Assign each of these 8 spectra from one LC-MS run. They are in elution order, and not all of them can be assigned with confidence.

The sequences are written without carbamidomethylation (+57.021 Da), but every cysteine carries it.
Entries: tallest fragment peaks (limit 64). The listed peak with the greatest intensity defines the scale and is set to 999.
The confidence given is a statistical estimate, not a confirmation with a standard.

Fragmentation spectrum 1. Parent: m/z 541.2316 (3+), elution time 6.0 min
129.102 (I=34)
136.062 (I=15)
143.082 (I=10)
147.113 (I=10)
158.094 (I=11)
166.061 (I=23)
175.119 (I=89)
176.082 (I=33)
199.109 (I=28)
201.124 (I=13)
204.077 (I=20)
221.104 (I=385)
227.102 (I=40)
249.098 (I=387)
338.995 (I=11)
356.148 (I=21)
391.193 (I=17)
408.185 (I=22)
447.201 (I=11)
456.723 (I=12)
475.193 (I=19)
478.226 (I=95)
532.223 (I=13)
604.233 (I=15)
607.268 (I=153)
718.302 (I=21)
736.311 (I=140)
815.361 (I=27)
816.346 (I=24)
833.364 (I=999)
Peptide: unknown

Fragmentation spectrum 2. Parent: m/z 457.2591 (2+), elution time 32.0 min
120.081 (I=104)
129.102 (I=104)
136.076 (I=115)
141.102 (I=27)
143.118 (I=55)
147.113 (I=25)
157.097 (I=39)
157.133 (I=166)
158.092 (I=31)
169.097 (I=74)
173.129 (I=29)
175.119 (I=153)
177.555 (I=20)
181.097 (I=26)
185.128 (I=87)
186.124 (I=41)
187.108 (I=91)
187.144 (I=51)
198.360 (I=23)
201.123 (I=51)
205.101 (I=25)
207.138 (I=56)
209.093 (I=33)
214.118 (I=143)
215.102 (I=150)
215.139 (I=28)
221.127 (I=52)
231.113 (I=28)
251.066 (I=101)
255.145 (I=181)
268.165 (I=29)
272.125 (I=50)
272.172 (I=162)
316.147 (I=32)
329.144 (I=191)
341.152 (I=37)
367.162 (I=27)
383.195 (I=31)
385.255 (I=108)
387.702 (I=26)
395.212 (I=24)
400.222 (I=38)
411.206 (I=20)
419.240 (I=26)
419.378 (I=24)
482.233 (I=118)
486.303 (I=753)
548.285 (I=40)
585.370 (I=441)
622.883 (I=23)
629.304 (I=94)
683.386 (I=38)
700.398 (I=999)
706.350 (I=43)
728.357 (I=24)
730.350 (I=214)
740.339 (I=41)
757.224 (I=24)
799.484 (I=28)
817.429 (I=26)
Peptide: GGVDVTLPR
How sure: near certain
Alternative assignments: none in contention
Modified residues: none; Bonds covered: 6 of 8; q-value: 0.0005
Labelled peaks: {"y1": 175.119, "y2": 272.172, "y3": 385.255, "y4": 486.303, "y5": 585.370, "y6": 700.398, "b3": 214.118, "b4": 329.144, "y1-NH3": 158.092, "y2-NH3": 255.145, "a3": 186.124, "int. GV-CO": 129.102, "int. GV": 157.097, "int. VT-CO": 173.129, "int. VD-CO": 187.108, "int. TL-CO": 187.144, "int. VT": 201.123, "int. VD": 215.102, "int. TL": 215.139, "int. GVD": 272.125, "int. DVT": 316.147}

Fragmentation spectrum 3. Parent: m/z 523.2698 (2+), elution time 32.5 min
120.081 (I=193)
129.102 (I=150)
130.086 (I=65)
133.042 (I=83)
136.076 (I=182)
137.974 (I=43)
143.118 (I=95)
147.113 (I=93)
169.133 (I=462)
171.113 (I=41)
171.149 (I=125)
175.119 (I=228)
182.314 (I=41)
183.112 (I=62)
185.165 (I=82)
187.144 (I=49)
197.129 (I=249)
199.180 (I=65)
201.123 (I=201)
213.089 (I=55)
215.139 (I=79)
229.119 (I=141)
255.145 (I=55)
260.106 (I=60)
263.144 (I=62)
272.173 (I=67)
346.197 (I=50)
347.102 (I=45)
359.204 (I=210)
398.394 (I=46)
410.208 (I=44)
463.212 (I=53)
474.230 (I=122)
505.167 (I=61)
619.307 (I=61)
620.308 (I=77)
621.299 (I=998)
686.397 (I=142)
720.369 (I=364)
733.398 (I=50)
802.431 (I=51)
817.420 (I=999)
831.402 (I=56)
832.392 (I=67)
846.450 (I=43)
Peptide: LDPVFDSPR
How sure: near certain
Alternative assignments: none in contention
Modified residues: none; Bonds covered: 7 of 8; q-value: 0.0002
Labelled peaks: {"y1": 175.119, "y2": 272.173, "y3": 359.204, "y4": 474.230, "y5": 621.299, "y6": 720.369, "y7": 817.420, "b2": 229.119, "y2-NH3": 255.145, "a2": 201.123, "int. PV-CO": 169.133, "int. PV": 197.129, "int. DP": 213.089, "F immonium": 120.081}

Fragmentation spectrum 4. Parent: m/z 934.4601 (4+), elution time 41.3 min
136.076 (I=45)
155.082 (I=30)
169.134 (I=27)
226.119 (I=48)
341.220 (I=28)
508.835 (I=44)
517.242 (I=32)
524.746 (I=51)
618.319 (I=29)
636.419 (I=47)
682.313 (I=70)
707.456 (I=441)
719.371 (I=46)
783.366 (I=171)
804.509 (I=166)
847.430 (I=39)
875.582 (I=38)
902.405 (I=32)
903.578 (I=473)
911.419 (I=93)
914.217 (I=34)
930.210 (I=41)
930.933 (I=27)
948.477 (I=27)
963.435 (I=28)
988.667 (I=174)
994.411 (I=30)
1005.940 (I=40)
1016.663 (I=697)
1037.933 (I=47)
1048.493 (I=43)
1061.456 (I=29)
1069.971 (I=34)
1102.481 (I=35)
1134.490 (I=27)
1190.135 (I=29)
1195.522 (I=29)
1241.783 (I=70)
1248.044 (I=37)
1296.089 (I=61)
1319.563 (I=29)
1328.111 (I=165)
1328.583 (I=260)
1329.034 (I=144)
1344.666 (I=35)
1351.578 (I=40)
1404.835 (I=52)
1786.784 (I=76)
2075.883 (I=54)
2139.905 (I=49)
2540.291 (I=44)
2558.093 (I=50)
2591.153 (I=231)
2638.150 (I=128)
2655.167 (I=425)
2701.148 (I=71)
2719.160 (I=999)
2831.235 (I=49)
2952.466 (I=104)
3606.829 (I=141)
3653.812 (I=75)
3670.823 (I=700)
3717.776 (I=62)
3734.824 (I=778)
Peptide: RPGIIVAPVLPGAYQQSHSQGYGYM[+15.9949]HQTSVSSM[+15.9949]R
How sure: very likely
Alternative assignments: none in contention
Modified residues: oxidation on M25 and oxidation on M33; Bonds covered: 14 of 33; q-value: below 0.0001
Labelled peaks: {"y6": 682.313, "y7": 783.366, "y8": 911.419, "y9": 1048.493, "y9 2+": 524.746, "y10": 1195.522, "y17 2+": 994.411, "y18 2+": 1037.933, "y24": 2719.160, "b6": 636.419, "b7": 707.456, "b8": 804.509, "b9": 903.578, "b10": 1016.663, "b10 2+": 508.835, "b13": 1241.783, "b14": 1404.835, "b24": 2540.291, "b24 3+": 847.430, "b27": 2952.466, "y6-CH4SO": 618.319, "y7-CH4SO": 719.371, "y16-CH4SO": 1786.784, "y18-CH4SO 2+": 1005.940, "y24-CH4SO": 2655.167, "y24-H2O": 2701.148, "y24-NH3 2+": 1351.578, "a9": 875.582, "a10": 988.667, "p-NH3 4+": 930.210, "p": 3734.824, "int. PG": 155.082, "int. PGA": 226.119, "int. PGAYQ": 517.242, "Y immonium": 136.076}

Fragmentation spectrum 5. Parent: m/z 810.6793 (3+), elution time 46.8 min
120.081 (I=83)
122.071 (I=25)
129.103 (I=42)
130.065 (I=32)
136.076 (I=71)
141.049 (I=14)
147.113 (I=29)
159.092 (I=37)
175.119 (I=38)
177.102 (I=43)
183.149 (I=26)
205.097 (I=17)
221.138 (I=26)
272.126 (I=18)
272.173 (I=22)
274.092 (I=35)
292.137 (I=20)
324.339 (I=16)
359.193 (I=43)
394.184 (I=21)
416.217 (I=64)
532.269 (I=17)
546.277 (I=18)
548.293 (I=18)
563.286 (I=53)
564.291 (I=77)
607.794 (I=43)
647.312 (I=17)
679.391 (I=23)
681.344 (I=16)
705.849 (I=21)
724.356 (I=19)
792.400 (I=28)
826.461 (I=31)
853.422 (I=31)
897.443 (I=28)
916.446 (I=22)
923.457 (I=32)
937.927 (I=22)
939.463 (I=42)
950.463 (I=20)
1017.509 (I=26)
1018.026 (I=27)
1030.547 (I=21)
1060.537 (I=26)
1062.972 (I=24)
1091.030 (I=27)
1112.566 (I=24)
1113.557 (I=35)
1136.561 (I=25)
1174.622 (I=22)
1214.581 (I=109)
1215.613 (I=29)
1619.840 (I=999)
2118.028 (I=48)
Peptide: GFTGEDEDM[+15.9949]AFPGHLYDEVER
How sure: very likely
Alternative assignments: none in contention
Modified residues: oxidation on M9; Bonds covered: 4 of 20; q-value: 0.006
Labelled peaks: {"y1": 175.119, "y4": 532.269, "y10": 1214.581, "y10 2+": 607.794, "b2": 205.097, "a2": 177.102, "F immonium": 120.081, "Y immonium": 136.076}

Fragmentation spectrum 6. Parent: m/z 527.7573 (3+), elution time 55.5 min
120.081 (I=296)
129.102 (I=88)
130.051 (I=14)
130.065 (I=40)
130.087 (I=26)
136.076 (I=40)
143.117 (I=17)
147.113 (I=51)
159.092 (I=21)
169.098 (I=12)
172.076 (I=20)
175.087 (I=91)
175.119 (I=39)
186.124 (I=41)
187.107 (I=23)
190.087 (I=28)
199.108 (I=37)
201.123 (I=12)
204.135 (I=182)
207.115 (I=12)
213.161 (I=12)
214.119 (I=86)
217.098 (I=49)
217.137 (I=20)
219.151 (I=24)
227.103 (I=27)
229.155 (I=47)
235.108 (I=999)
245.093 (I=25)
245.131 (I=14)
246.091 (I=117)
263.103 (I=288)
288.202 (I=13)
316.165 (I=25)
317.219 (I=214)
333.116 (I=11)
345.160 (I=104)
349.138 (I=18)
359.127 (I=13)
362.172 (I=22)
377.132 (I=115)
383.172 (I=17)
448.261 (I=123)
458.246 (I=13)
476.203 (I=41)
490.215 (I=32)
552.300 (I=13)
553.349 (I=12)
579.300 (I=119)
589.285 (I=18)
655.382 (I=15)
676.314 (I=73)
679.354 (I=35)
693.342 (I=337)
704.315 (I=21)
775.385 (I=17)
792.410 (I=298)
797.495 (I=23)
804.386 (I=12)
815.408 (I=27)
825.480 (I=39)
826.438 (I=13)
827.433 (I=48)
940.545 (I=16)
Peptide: unassigned
Several fragments fit a peptide of similar m/z: DFVNMMLGK (2+), giving y1 147.113, y2 204.135, b2 263.103, y3 317.219, b3 362.172, y4 448.261, y5 579.300, y6 693.342, y7 792.410

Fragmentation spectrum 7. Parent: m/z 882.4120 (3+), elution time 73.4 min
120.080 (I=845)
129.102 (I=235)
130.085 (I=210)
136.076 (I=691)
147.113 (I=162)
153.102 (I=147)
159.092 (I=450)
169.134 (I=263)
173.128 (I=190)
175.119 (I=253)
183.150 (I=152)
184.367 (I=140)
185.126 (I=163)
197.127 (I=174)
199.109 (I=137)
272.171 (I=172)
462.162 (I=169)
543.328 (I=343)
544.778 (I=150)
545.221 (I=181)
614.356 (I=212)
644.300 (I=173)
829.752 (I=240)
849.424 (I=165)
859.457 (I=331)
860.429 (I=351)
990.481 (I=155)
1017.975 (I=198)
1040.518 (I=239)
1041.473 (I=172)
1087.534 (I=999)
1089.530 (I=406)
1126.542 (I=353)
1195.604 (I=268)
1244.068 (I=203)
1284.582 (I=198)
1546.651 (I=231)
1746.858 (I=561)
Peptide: NDYSYWLSTPALM[+15.9949]PMNMAPITGR
How sure: very likely
Alternative assignments: none in contention
Modified residues: oxidation on M13; Bonds covered: 6 of 22; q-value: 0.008
Labelled peaks: {"y1": 175.119, "y5": 543.328, "y5 2+": 272.171, "y6": 614.356, "y8": 859.457, "y9": 990.481, "y10": 1087.534, "b4-H2O": 462.162, "int. PMNMA": 545.221, "Y immonium": 136.076, "W immonium": 159.092}

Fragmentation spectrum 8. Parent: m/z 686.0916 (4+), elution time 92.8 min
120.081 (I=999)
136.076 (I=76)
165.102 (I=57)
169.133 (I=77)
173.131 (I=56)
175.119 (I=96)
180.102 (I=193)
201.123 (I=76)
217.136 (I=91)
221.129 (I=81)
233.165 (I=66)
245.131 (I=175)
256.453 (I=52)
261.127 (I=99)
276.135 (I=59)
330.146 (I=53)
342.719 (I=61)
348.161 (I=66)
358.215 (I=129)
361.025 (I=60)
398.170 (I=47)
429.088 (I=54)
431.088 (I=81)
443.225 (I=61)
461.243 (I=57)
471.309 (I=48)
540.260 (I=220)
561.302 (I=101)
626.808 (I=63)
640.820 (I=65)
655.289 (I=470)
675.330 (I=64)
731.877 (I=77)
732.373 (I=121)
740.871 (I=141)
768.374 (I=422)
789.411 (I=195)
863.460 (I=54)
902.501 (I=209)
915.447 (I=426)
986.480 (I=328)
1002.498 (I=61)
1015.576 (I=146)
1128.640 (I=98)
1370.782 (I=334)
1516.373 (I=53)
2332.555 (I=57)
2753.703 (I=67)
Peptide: IM[+15.9949]SLVDPNHSGLVTFQAFIDFMSR
How sure: near certain
Alternative assignments: none in contention
Modified residues: oxidation on M2; Bonds covered: 11 of 23; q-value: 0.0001
Labelled peaks: {"y1": 175.119, "y4": 540.260, "y5": 655.289, "y6": 768.374, "y7": 915.447, "y8": 986.480, "b2": 261.127, "b3": 348.161, "b4": 461.243, "b12 2+": 640.820, "b14 2+": 740.871, "b3-H2O": 330.146, "b14-H2O 2+": 731.877, "b14-NH3 2+": 732.373, "int. SL-CO": 173.131, "int. SL": 201.123, "int. FQ": 276.135, "F immonium": 120.081}
Likely interfering peptide: LMLLLEVISGER (2+), giving b2 245.131, b3 358.215, y5 561.302, y7 789.411, y8 902.501, y9 1015.576

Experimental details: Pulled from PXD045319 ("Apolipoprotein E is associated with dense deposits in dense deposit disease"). Source organism: Homo sapiens. Conditions of this sample: material: laser-microdissected glomeruli (FFPE kidney biopsy). Proteolysis was carried out with trypsin.